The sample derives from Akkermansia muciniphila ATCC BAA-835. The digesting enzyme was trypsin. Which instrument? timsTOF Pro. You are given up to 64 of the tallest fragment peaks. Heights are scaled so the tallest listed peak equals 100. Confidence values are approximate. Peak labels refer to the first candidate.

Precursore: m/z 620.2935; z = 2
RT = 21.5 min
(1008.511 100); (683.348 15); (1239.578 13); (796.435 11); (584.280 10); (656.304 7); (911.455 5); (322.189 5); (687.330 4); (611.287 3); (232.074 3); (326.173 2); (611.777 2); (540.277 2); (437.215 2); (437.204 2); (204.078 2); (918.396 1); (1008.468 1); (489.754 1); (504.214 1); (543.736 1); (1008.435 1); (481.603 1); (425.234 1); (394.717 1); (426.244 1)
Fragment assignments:
mz,ion
322.189,y2 +FR
437.215,y3 +D
584.280,y4 +F
683.348,y5 +V
796.435,y6 +L
911.455,y7 +D
1008.511,y8 +P
540.277,y9++ +A
232.074,b2 +C[+57.0215]A
656.304,b6
918.396,b8 +FD
204.078,a2
611.287,precursor-H2O++
611.777,precursor-NH3++
1239.578,precursor
425.234,internal PDLV
687.330,internal PDLVFD
Candidate: C[+57.0215]APDLVFDFR
Assignment confidence: 50%
Not ruled out: C[+57.0215]APDIVFDFR - 50%
Observed mass: 1238.572 Da